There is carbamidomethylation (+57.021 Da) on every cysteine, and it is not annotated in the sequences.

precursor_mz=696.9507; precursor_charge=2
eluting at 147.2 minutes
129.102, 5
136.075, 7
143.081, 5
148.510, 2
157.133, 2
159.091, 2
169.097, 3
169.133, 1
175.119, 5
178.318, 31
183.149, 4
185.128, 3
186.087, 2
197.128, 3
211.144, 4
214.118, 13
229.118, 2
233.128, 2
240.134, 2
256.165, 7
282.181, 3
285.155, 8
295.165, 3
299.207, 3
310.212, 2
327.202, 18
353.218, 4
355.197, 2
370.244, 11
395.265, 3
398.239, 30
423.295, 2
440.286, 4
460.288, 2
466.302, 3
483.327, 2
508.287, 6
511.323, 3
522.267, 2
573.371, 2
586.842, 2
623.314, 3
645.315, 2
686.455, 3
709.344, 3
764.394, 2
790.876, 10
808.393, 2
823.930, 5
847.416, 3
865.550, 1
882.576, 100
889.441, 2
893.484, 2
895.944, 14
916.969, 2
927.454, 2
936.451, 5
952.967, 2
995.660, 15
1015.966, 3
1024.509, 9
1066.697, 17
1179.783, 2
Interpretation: AAALAIPVLILTAR
Chance of being right: 0.99
Elemental formula: C65H117N17O16
Calculated mass: 1391.8864 Da
Precursor error: +0.3 ppm
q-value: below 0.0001
Stretches of unproven order: P7-V8, L11-A13
Peak assignments:
143.081 → b2
157.133 → internal AL-CO
169.133 → internal PV-CO
175.119 → y1
183.149 → internal IP-CO
185.128 → internal AL
197.128 → internal PV
211.144 → internal IP
214.118 → b3
256.165 → internal AAL
282.181 → internal AIP
299.207 → a4
310.212 → internal IPV
327.202 → b4
370.244 → a5
395.265 → internal LAIP
398.239 → b5
423.295 → internal IPVL
460.288 → y4
483.327 → a6
511.323 → b6
573.371 → y5
686.455 → y6
865.550 → y8-NH3
882.576 → y8
995.660 → y9
1066.697 → y10
1179.783 → y11

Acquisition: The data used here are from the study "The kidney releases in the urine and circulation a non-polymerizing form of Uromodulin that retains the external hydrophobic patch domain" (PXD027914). The sample: organism: Homo sapiens; method: Orbitrap Fusion Lumos, trypsin digest, EThcD. Cleavage enzyme: trypsin. Peptide fragmentation: HCD.